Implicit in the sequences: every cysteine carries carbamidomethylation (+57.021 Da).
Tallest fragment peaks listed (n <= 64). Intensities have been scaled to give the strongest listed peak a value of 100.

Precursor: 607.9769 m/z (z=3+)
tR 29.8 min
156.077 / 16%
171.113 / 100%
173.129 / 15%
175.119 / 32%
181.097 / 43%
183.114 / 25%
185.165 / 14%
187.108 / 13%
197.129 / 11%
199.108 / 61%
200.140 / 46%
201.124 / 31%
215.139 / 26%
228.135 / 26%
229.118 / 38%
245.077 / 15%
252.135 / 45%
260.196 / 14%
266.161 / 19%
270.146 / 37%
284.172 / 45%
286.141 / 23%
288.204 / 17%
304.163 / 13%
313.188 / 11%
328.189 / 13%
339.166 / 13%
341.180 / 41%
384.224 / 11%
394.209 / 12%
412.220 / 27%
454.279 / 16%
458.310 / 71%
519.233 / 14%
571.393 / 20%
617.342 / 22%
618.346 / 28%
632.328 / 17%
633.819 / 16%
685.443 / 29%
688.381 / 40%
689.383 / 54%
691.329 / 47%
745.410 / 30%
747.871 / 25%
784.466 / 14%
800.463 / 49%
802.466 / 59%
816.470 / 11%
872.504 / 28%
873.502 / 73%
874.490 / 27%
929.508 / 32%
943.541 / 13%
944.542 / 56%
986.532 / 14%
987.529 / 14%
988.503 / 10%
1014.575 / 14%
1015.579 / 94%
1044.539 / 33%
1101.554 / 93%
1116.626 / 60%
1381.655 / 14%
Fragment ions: 260.196 [y2]; 688.381 [y6]; 816.470 [y7]; 633.819 [y11++]; 1381.655 [y12]; 691.329 [y12++]; 747.871 [y13++]; 229.118 [b2]; 328.189 [b3]; 201.124 [a2]
Call: LDVLN(+0.98)GDDYKEEGILK
Est. probability: 0.90
Other possibilities: none
Modifications: deamidation on N5
Calculated monoisotopic mass: 1820.9044 Da
Intensity explained: 13%
Bonds covered: 7 of 15
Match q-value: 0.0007
Precursor neutral mass: 1820.909 Da

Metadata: The sample: organism: Plasmodium falciparum; strain: NF54; extract: streptavidin pull-down of biotinylated proteins; method: nanoLC-MS/MS Orbitrap Exploris 480 DDA positive mode. Enzymatic digestion was performed using trypsin. Peptides were fragmented with HCD.